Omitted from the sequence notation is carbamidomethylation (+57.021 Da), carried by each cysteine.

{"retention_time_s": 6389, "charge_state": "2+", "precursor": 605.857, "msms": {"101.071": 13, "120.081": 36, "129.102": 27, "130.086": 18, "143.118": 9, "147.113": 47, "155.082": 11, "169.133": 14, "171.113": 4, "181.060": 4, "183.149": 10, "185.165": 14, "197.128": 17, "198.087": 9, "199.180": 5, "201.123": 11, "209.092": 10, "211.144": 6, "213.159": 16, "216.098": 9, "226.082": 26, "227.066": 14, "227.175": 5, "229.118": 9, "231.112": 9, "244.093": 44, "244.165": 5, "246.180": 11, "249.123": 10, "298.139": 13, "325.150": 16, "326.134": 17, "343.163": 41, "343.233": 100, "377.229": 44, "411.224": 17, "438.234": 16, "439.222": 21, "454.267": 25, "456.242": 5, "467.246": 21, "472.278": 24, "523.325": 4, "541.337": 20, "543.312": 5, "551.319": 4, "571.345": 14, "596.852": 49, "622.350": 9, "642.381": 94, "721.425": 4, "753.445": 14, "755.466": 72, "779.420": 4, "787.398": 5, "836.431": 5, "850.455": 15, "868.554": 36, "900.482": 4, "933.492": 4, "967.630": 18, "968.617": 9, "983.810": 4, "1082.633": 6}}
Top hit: QDVLIAVEPVK (confidence 0.99)
Mods: none
Elemental formula: C55H95N13O17
Calculated mass: 1209.6969 Da
Bonds covered: 10 of 10
Taxon: Homo sapiens
Precursor neutral mass: 1209.699 Da
Stretches of unproven order: none
Peak annotations:
* 343.233 = y3
* 642.381 = y6
* 755.466 = y7
* 596.852 = parent-H2O^2
* 147.113 = y1
* 244.093 = b2
* 343.163 = b3
* 868.554 = y8
* 129.102 = y1-H2O
* 226.082 = b2-H2O
* 454.267 = y4-H2O
* 472.278 = y4
* 439.222 = b4-NH3
* 967.630 = y9
* 130.086 = y1-NH3
* 326.134 = b3-NH3
* 197.128 = int PV
* 325.150 = b3-H2O
* 438.234 = b4-H2O
* 213.159 = int VL
* 850.455 = b8-H2O
* 169.133 = int PV-CO
* 227.066 = b2-NH3
* 571.345 = y5
* 185.165 = int VL-CO
* 101.071 = a1
* 201.123 = int VE-CO
* 246.180 = y2
* 622.350 = b6-H2O
* 143.118 = int AV-CO
* 229.118 = int VE
* 216.098 = a2
* 1082.633 = y10
* 227.175 = int LI
* 456.242 = b4
* 199.180 = int LI-CO
* 721.425 = b7-H2O
* 171.113 = int AV
* 551.319 = b5-H2O

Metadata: Sample organism: Homo sapiens. Recorded for this sample: method: Q Exactive, LC-MS/MS. Ions fragmented via HCD.